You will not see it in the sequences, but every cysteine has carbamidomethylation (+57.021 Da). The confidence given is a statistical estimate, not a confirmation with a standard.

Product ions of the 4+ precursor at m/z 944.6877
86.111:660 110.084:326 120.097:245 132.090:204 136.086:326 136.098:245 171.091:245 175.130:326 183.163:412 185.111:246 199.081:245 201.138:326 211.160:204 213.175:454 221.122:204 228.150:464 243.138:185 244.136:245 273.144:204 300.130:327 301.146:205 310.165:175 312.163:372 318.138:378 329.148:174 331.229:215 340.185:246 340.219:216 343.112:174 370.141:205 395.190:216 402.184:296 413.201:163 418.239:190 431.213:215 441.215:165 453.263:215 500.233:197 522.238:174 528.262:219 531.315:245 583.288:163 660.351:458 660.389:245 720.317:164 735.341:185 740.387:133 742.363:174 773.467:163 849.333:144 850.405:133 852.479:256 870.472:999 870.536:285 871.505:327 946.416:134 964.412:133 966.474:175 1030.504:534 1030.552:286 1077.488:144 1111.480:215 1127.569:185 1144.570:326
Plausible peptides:
1. TTDLNNM[+15.9949]CMFDGYTHYLNLVLVNCPIELSGVR 0.45
2. TTDLNNMCM[+15.9949]FDGYTHYLNLVLVNCPIELSGVR 0.40
Localization is not certain.
From protein: Urease accessory protein UreH (ureH, Q09067); Residues: 182-213; Organism: Helicobacter pylori
Ion assignments for the first candidate:
86.111 660 unknown
110.084 326 unknown
120.097 245 unknown
132.090 204 unknown
136.086 326 unknown
136.098 245 unknown
171.091 245 unknown
175.130 326 unknown
183.163 412 unknown
185.111 246 unknown
199.081 245 unknown
201.138 326 unknown
211.160 204 unknown
213.175 454 unknown
221.122 204 unknown
228.150 464 unknown
243.138 185 unknown
244.136 245 unknown
273.144 204 unknown
300.130 327 b_3-H2O
301.146 205 unknown
310.165 175 unknown
312.163 372 unknown
318.138 378 b_3
329.148 174 unknown
331.229 215 unknown
340.185 246 int. PIE
340.219 216 unknown
343.112 174 unknown
370.141 205 unknown
395.190 216 unknown
402.184 296 unknown
413.201 163 b_4-H2O
418.239 190 y_4
431.213 215 b_4
441.215 165 unknown
453.263 215 int. PIEL
500.233 197 unknown
522.238 174 unknown
528.262 219 int. HYLN
531.315 245 y_5
583.288 163 unknown
660.351 458 y_6
660.389 245 unknown
720.317 164 unknown
735.341 185 unknown
740.387 133 unknown
742.363 174 unknown
773.467 163 y_7
849.333 144 unknown
850.405 133 unknown
852.479 256 y_8-H2O
870.472 999 unknown
870.536 285 y_8
871.505 327 unknown
946.416 134 unknown
964.412 133 unknown
966.474 175 unknown
1030.504 534 unknown
1030.552 286 y_9
1077.488 144 unknown
1111.480 215 unknown
1127.569 185 y_10-NH3
1144.570 326 y_10

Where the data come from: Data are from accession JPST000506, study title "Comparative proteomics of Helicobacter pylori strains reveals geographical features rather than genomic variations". Recorded for this sample: organism: Helicobacter pylori. Peptides were produced with trypsin as the protease.